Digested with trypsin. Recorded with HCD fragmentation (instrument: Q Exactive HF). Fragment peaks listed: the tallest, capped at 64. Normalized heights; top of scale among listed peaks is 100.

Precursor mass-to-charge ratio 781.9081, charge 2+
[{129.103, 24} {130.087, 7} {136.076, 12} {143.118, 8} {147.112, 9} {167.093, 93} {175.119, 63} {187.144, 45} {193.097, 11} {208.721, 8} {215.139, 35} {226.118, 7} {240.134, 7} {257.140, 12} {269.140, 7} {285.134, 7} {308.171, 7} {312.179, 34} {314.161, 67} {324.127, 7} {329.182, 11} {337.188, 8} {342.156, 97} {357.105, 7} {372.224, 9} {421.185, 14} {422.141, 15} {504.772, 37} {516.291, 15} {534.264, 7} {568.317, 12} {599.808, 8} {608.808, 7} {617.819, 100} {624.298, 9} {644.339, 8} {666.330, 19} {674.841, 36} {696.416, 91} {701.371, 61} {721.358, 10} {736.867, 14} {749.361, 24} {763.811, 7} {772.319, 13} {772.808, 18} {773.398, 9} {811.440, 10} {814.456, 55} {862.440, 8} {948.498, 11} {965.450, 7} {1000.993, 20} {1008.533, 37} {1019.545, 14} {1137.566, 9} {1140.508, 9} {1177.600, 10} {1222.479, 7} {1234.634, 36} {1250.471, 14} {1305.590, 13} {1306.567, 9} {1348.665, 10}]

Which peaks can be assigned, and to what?
y1 +R (175.119), y5 (516.291), y6 +Q (644.339), y7 +G (701.371), y8 +L (814.456), y9 +H[Carbamidomethyl] (1008.533), y9^2 (504.772), y10 +E (1137.566), y11 +P (1234.634), y11^2 (617.819), y12 +N (1348.665), y12^2 (674.841), b2 +TL (215.139), b3 +N (329.182), b6 +PEH[Carbamidomethyl] (749.361), b7 +L (862.440), y11-H2O^2 (608.808), y12-NH3^2 (666.330), a2 (187.144), p-NH3^2 (773.398), int H[Carbamidomethyl]L (308.171), int PEH[Carbamidomethyl] (421.185), int PEH[Carbamidomethyl]L (534.264)

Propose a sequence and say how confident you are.
TLNPEH[Carbamidomethyl]LGQGGVQR
Confidence: probable

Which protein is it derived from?
Complement C3 (C3, Q2UVX4, Bos taurus), residues 945 to 958.

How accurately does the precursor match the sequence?
The calculated m/z equals 781.9053; accordingly, the error equals +3.5 ppm.